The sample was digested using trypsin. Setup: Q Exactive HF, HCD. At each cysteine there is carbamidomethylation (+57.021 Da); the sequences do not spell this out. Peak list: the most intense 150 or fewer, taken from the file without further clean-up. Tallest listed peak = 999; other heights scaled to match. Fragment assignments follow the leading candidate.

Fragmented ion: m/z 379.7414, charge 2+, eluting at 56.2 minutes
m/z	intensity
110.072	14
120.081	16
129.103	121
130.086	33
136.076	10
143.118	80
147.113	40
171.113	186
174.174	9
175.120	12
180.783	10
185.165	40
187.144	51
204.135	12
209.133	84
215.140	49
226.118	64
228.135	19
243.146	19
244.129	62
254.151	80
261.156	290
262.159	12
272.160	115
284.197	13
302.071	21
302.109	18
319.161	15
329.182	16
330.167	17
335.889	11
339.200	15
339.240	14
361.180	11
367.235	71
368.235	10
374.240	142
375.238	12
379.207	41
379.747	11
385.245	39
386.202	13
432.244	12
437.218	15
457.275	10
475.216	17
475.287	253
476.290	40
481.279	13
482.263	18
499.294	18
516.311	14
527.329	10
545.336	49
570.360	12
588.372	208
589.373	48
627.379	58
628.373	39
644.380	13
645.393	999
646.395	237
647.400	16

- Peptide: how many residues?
  Number of residues: 7.

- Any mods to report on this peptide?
  Modifications to report: none.

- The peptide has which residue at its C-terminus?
  Lysine (K).

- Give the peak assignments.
  y6 at 645.39; y2 at 261.16; y4 at 475.29; y6 isotope at 646.40; y5 at 588.37; b2 at 171.11; y3 at 374.24; y1-H2O at 129.10; internal GLT at 272.16; a2 at 143.12; internal GLT-H2O at 254.15; b4-H2O at 367.24; y2-NH3 at 244.13; y6-H2O at 627.38; internal LT-CO at 187.14; internal LT at 215.14; y5 isotope at 589.37; y1 at 147.11; y4 isotope at 476.29; y6-NH3 at 628.37; b4 at 385.25; y1-NH3 at 130.09; y2-H2O at 243.15; internal LN at 228.14; y6 2nd isotope at 647.40; internal TLN at 329.18; b3 at 284.20; y5-H2O at 570.36; y2 isotope at 262.16; b4-H2O isotope at 368.24; y4-H2O at 457.28

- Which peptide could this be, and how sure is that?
  IGLTLNK (near certain)

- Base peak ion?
  Ion: y6. m/z: 645.393. Corresponds to the last 6 residues (GLTLNK), charge 1+.

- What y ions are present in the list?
  y1, y2, y3, y4, y5 and y6.

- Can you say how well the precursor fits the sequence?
  The calculated m/z is 379.7422, so the error is -2.0 ppm.